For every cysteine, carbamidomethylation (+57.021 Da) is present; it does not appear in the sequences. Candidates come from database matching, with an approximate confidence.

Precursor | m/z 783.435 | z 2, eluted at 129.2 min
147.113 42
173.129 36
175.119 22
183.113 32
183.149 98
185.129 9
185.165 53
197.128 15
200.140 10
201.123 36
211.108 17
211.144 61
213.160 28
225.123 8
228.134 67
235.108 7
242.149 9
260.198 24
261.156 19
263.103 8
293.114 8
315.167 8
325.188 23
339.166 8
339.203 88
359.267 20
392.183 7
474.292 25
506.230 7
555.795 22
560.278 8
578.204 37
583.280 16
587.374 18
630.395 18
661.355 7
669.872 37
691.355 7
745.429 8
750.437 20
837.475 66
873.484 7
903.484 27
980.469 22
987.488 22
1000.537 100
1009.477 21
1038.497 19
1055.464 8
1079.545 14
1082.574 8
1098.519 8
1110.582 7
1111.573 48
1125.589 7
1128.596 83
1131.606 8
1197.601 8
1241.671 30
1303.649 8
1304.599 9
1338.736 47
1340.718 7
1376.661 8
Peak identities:
m/z 147.113: y1
m/z 260.198: y2
m/z 359.267: y3
m/z 474.292: y4
m/z 587.374: y5
m/z 750.437: y6
m/z 837.475: y7
m/z 1000.537: y8
m/z 1128.596: y9
m/z 1241.671: y10
m/z 1338.736: y11
m/z 669.872: y11^2
m/z 228.134: b2
m/z 325.188: b3
m/z 1110.582: y9-18
m/z 1111.573: y9-17
m/z 555.795: y9-18^2
m/z 661.355: y11-17^2
m/z 211.108: b2-17
m/z 200.140: a2
m/z 183.149: internal PL-28
m/z 185.165: internal VL-28
m/z 211.144: internal PL
m/z 213.160: internal VL
m/z 242.149: internal LQ
m/z 339.203: internal PLQ
m/z 392.183: internal YLD
First choice: LNPLQYSYLDVLK [firm, 99%]
Molecular formula: C74H116N16O21
Calculated mass: 1564.8501 Da
Explained intensity: 67%
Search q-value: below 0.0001
Residues whose order the peaks leave open: L1-N2

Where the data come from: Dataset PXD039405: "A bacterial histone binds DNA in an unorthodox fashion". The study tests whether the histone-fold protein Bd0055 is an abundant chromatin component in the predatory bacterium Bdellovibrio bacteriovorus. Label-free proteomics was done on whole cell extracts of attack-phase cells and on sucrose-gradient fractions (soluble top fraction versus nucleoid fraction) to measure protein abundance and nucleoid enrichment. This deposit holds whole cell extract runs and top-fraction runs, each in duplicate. Experimental condition: organism: Bdellovibrio bacteriovorus; material: cells; extract: whole cell extract; method: Q Exactive, HCD, 120 min gradient. The proteins had been digested by trypsin. Fragmentation | HCD.